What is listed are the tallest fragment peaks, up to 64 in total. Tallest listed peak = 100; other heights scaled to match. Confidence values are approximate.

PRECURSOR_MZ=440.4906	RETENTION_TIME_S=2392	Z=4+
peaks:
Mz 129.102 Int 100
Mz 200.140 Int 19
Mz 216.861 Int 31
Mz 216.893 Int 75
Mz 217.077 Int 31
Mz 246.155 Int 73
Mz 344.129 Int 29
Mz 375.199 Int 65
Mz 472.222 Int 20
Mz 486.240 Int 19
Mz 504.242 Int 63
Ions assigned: [(246.155, "y2"), (375.199, "y3"), (504.242, "y4"), (486.240, "y4-H2O"), (472.222, "y8-NH3++"), (344.129, "internal-PMD")]
Best match: TKNITLKPMDIEEAR, 60%

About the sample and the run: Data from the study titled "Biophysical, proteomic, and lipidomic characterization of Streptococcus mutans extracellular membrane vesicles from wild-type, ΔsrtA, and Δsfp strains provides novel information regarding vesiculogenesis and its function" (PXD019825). Sample from Streptococcus mutans serotype C. Digestion enzyme: trypsin. Tandem mass spectra were obtained on Q Exactive HF.